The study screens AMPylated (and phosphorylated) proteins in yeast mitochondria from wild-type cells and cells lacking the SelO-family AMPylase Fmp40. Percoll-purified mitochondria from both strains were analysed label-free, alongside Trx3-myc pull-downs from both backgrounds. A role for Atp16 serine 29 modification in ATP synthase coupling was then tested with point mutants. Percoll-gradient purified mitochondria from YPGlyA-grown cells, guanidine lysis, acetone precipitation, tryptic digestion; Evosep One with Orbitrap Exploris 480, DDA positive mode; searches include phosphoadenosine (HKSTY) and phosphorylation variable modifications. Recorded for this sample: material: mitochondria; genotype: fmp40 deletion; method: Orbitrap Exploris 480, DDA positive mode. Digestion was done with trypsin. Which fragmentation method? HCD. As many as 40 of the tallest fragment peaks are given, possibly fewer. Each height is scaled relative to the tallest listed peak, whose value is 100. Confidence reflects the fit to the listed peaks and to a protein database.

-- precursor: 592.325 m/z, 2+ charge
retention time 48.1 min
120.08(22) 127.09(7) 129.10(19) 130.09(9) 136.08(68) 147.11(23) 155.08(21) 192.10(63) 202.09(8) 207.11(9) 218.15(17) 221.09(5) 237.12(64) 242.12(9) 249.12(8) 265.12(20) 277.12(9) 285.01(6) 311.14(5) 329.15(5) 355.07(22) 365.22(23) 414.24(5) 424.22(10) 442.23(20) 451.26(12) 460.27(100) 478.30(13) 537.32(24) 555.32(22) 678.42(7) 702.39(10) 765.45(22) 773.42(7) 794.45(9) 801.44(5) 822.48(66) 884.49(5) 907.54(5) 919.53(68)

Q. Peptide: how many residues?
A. A total of 11 residues.

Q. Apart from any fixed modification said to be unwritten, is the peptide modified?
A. Negative.

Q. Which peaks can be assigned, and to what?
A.
147.11 → y1
218.15 → y2
365.22 → y3
478.30 → y4
678.42 → y6
765.45 → y7
822.48 → y8
919.53 → y9
460.27 → y9^2
265.12 → b2
129.10 → y1-H2O
130.09 → y1-NH3
451.26 → y9-H2O^2
237.12 → a2
127.09 → int(PG-CO)
155.08 → int(PG)
242.12 → int(PGS)
329.15 → int(PGSS)
442.23 → int(PGSSL)
555.32 → int(PGSSLI)
120.08 → immonium F
136.08 → immonium Y

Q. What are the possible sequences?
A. YTPGSSLIFAK 99%

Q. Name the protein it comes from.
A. Small ribosomal subunit protein mS46 (RSM28, Q03430), residues 264 to 274.

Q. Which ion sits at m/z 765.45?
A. m/z 765.45 is due to y7, that is, the last 7 residues (SSLIFAK), charge 1+.

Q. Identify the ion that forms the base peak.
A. It is y9^2 at m/z 460.27: the last 9 residues (PGSSLIFAK), charge 2+.

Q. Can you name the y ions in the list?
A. y1, y2, y3, y4, y6, y7, y8 and y9.